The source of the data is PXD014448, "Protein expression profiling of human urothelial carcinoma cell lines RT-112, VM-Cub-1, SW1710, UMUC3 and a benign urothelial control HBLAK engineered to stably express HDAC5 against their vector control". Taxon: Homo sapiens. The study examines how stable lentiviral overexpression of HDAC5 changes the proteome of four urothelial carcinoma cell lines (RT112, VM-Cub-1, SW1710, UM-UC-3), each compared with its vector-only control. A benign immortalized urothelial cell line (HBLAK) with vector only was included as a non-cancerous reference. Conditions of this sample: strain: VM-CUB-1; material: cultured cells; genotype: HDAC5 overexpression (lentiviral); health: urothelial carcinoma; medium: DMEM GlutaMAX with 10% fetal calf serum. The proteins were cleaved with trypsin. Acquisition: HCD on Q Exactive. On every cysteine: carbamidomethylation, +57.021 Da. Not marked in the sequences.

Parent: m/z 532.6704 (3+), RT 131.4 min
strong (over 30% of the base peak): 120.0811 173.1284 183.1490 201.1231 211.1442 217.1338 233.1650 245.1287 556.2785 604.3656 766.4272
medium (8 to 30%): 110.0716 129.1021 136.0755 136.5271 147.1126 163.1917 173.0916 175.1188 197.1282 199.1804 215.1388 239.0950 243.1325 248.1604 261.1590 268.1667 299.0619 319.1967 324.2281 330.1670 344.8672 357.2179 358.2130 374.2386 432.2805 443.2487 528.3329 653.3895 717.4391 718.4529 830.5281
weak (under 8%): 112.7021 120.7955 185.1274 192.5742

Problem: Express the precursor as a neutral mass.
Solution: It is 1594.989 Da, since (m/z − 1.00728) × 3 gives that value.

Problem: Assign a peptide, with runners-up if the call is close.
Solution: SLELLPIILTALATK
ID confidence: firm, 99%
Other candidates: n/a

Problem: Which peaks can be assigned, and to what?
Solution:
m/z 129.10: y1-H2O
m/z 147.11: y1
m/z 173.13: a2
m/z 201.12: b2
m/z 248.16: y2
m/z 319.20: y3
m/z 324.23: internal LLP
m/z 330.17: b3
m/z 432.28: y4
m/z 443.25: b4
m/z 604.37: y6
m/z 653.39: b6
m/z 830.53: y8

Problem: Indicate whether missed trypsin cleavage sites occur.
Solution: No site was missed.

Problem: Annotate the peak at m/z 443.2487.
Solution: Peak at m/z 443.2487, assigned b4: the first 4 residues (SLEL), charge 1+.

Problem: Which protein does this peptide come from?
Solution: Fanconi anemia group I protein (FANCI, Q9NVI1), residues 126 to 140.

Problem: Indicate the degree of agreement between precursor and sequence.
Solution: The m/z calculates to 532.6709, so the error is -1.0 ppm.